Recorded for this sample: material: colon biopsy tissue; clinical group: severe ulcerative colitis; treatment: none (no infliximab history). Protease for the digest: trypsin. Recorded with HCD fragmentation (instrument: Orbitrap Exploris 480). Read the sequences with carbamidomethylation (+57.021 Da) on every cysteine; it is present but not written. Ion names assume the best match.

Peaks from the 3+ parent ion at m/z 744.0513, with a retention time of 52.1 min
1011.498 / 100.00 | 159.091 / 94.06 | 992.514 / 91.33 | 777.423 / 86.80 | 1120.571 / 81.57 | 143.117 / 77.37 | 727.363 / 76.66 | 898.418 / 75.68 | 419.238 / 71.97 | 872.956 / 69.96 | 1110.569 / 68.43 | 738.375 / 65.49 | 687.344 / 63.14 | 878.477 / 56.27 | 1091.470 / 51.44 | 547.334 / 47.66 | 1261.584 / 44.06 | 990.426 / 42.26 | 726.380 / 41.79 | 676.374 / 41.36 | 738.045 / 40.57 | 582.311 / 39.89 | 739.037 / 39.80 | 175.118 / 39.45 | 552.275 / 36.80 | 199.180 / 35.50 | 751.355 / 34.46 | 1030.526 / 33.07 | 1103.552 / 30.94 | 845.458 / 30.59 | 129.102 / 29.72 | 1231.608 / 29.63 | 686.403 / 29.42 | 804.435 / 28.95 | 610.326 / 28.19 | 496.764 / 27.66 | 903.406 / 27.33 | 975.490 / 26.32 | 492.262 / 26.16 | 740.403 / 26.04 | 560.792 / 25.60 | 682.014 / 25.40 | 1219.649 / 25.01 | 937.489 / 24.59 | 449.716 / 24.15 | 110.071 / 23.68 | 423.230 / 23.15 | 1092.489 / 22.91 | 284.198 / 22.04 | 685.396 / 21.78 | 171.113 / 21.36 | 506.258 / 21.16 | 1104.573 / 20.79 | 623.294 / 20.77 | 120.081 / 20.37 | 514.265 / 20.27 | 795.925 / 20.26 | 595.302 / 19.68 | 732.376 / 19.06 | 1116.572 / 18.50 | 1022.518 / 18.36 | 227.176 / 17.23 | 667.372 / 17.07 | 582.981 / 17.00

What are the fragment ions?
175.118 (y1) | 419.238 (y3) | 547.334 (y4) | 676.374 (y5) | 777.423 (y6) | 878.477 (y7) | 992.514 (y8) | 496.764 (y8++) | 1120.571 (y9) | 560.792 (y9++) | 1219.649 (y10) | 610.326 (y10++) | 740.403 (y12++) | 804.435 (y13++) | 872.956 (y14++) | 937.489 (y15++) | 1030.526 (y16++) | 171.113 (b2) | 623.294 (b5) | 751.355 (b6) | 898.418 (b7) | 449.716 (b7++) | 1011.498 (b8) | 506.258 (b8++) | 1110.569 (b9) | 727.363 (b12++) | 975.490 (y8-NH3) | 1103.552 (y9-NH3) | 552.275 (y9-NH3++) | 795.925 (y13-NH3++) | 143.117 (a2) | 595.302 (a5) | 738.045 (p-H2O+++) | 738.375 (p-NH3+++) | 110.071 (Imm-H) | 120.081 (Imm-F) | 159.091 (Imm-W)

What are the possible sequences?
GIWEHQFLVQNTTEKPFR
Confidence: 0.99
Next best: -

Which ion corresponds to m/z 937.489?
m/z 937.489 = y15++; the last 15 residues (EHQFLVQNTTEKPFR), charge 2+.

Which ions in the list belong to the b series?
b2, b5, b6, b7, b8, b9 and b12.

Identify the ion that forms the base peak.
What appears at m/z 1011.498 is b8, namely the first 8 residues (GIWEHQFL), charge 1+.

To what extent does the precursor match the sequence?
The theoretical m/z is 744.0516, which gives an error of -0.5 ppm.